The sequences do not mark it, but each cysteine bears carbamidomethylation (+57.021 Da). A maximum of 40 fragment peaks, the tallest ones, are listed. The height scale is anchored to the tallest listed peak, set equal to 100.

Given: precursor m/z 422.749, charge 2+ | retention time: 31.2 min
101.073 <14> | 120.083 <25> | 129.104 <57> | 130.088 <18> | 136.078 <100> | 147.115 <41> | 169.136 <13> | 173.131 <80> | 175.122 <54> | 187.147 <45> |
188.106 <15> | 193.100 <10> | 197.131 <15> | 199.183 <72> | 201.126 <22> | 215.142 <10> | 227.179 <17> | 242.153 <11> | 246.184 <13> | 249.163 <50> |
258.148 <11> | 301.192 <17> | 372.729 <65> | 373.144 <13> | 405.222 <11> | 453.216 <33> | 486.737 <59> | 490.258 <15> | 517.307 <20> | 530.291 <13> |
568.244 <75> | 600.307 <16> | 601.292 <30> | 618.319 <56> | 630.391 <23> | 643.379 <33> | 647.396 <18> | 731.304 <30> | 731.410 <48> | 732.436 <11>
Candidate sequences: {"ILQDEVK": "high"}
Elemental formula: C37H65N9O13
Monoisotopic mass: 843.4702 Da
Matched intensity: 32%
Bonds covered: 5 of 6
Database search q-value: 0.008
Measured neutral mass: 843.483 Da
Order taken from the database: D4-E5
Assignments:
- imm(Q), 101.073
- y1-18, 129.104
- y1-17, 130.088
- y1, 147.115
- a2, 199.183
- b2, 227.179
- y2, 246.184
- int. QDE, 373.144
- y4, 490.258
- y5-18, 600.307
- y5-17, 601.292
- y5, 618.319
- y6, 731.410

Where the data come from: Conditions of this sample: material: bacterial cells; medium: meat simulation medium; time: exponential growth phase. Digestion was done with trypsin. Spectra were recorded on Q Exactive HF-X using HCD fragmentation.